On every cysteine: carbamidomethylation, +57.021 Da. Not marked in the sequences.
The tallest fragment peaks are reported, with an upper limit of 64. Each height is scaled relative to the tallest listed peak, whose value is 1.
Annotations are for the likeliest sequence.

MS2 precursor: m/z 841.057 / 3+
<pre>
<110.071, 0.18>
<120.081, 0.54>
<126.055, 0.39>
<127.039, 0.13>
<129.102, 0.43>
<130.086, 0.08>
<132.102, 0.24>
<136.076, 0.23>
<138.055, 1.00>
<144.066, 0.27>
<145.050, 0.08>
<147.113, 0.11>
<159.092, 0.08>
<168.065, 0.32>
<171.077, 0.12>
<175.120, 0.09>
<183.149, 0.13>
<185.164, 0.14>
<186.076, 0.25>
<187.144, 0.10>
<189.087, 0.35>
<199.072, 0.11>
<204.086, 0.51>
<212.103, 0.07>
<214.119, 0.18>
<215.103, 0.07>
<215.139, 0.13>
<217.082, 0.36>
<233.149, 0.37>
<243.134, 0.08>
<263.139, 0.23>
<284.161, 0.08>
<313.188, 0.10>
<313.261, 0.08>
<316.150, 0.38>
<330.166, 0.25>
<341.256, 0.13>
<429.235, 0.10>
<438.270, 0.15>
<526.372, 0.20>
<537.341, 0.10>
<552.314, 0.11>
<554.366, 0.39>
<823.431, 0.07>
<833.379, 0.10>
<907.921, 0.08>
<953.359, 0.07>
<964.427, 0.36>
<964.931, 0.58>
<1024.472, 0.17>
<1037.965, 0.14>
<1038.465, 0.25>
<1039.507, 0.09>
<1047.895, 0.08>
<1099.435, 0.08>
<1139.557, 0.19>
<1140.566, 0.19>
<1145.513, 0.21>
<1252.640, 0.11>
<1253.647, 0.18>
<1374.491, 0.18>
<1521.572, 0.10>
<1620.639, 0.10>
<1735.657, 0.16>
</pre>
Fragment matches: y1 +L = 132.102, y2 +T = 233.149, b3 +KIV = 341.256, b5 +NV = 554.366, b16^2 = 964.427, b17^2 +F = 1037.965, y2-H2O = 215.139, y3-H2O = 330.166, y4-H2O = 429.235, b4-NH3 = 438.270, b5-NH3 = 537.341, a3 = 313.261, a5 = 526.372, VNV internal = 313.188, VDT internal = 316.150, imm(H) = 110.071, imm(F) = 120.081, b16^2 isotope = 964.931, b17^2 isotope = 1038.465
Call: KIVNVPNTEEDEHFCDFVDTL
Probability correct: 0.90
Lower-ranked matches: none
Modifications: only the fixed ones
Calculated monoisotopic mass: 2520.1479 Da
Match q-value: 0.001
Neutral mass: 2520.149 Da
Cleavage: one end was not made by the enzyme
Order not shown by the fragments: K1-V3, N4-V5, P6-D16, V18-D19

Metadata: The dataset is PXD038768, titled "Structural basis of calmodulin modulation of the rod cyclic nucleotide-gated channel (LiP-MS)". The sample was prepared from Bos taurus. Protein digestion was performed with trypsin. Spectra were acquired by HCD fragmentation; the instrument was Orbitrap Exploris 480.